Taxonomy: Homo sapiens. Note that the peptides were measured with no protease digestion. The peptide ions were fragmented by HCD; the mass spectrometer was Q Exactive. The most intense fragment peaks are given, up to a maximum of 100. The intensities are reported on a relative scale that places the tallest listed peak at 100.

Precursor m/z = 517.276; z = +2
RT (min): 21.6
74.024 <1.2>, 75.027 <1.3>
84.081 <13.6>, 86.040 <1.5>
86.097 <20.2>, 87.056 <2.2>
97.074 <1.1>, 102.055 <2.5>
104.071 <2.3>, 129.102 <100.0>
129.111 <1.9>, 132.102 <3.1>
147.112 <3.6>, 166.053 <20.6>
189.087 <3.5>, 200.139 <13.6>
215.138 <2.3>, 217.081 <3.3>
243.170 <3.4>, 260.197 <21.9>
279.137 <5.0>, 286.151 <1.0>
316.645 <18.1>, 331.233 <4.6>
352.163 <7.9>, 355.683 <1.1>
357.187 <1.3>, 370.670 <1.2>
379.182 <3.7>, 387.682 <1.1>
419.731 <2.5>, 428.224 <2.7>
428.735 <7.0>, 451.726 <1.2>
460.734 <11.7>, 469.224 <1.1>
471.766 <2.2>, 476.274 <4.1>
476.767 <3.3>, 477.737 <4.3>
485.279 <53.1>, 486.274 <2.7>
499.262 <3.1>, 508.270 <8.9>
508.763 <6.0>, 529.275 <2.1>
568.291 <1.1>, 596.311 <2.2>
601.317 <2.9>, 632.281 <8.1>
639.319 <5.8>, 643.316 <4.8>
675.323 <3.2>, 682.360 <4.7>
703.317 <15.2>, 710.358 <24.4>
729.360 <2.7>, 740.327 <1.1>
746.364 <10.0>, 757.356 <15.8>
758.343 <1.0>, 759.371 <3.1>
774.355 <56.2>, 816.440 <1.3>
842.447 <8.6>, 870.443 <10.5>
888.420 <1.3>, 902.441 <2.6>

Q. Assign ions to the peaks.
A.
- y1, 132.102
- y2, 260.197
- y3, 331.233
- b2, 286.151
- b3, 357.187
- b5, 632.281
- b5^2, 316.645
- b6, 703.317
- b6^2, 352.163
- b7, 774.355
- b7^2, 387.682
- b8, 902.441
- b8^2, 451.726
- y2-17, 243.170
- b6-64, 639.319
- b7-64, 710.358
- a6, 675.323
- a7, 746.364
- prec-64^2, 485.279
- prec-18^2, 508.270
- prec-17^2, 508.763
- Imm-K-17, 84.081
- Imm-L/I, 86.097
- Imm-E, 102.055

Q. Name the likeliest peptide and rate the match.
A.
  REAQM(+15.99)AAKL (very strong)
Likely co-fragmented peptide: REAATNNLM(+15.99) (2+, m/z 518.25): y1 166.053, y2 279.137, b4 428.224, b5 529.275, b6 643.316, b7 757.356, b8 870.443